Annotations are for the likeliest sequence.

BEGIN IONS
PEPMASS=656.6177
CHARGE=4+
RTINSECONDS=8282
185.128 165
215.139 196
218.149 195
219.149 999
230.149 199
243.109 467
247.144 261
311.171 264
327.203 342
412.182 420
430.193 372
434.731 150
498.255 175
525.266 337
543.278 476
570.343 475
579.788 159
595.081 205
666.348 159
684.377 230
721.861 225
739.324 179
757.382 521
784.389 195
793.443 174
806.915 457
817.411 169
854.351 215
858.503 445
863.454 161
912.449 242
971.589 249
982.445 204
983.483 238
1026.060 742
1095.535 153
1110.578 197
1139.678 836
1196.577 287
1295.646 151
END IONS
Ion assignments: 219.149 a2, 1139.678 y11, 1026.060 y19++, 570.343 y11++, 858.503 y8, 327.203 internal PTK, 247.144 b2, 971.589 y9, 684.377 y19+++, 595.081 y22++++
Possible identities: {"VFPTKPPFAEIEQPAIGNKIEAVK": 0.90}
PTMs: none; Formula: C123H195N29O34; Cleavages seen: 5 of 23; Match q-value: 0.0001; Organism: Chlorobaculum tepidum; Order not fixed by the main ion series: V1-F2, P3-K5, P6-Q13, P14-A15, G17-K24

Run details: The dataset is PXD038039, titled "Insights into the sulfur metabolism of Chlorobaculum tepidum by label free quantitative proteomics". Sample organism: Chlorobaculum tepidum TLS. Proteins were cut into peptides with trypsin. The data were collected using HCD fragmentation.